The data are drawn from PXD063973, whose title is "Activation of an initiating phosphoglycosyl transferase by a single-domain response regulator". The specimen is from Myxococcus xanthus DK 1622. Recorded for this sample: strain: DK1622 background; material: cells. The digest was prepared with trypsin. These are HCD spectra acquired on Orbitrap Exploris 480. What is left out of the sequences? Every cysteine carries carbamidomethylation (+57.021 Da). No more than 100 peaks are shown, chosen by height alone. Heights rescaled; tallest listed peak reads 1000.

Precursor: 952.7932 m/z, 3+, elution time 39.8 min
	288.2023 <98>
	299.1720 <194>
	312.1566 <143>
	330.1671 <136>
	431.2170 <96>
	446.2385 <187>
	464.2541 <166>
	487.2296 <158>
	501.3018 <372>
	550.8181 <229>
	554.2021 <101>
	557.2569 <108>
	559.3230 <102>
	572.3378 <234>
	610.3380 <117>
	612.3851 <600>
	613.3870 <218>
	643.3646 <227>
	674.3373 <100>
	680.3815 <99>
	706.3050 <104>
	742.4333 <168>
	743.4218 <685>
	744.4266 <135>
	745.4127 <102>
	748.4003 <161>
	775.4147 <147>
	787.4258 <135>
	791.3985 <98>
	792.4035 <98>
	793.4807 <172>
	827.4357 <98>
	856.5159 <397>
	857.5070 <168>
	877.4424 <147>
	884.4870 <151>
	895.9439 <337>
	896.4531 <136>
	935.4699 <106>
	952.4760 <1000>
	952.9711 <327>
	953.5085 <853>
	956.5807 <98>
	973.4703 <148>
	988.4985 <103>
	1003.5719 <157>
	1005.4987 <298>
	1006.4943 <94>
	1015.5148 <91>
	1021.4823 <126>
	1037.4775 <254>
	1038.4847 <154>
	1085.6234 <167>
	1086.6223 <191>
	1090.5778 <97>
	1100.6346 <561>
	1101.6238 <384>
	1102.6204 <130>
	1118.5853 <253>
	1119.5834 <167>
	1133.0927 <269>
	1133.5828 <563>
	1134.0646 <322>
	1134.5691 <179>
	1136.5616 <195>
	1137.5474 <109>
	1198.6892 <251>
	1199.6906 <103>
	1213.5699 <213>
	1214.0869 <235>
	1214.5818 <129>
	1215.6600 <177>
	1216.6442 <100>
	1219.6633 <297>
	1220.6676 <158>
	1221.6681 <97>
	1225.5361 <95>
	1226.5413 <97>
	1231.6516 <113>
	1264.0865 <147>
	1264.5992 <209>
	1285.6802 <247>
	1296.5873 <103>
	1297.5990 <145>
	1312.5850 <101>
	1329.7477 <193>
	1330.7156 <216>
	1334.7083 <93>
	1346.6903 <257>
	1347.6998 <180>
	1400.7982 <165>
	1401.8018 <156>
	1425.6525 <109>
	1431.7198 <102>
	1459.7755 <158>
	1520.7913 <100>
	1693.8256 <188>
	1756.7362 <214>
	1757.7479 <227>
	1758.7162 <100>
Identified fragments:
612.3851,y5
743.4218,y6
856.5159,y7
1003.5719,y8
1100.6346,y9
550.8181,y9^2
1215.6600,y10
1431.7198,y12
1133.5828,y20^2
1213.5699,y21^2
1264.0865,y22^2
330.1671,b3
431.2170,b4
1225.5361,b11
1425.6525,b13
1756.7362,b16
312.1566,b3-18
613.3870,y5 iso1
744.4266,y6 iso1
1226.5413,b11 iso1
1264.5992,y22^2 iso1
1757.7479,b16 iso1
Sequence: DTLTCGQQADISLTDDPFIMPLQVR + a sodium ion in place of a proton (+21.982 Da) (site open) [low, 40%]
Neutral mass: 2855.358 Da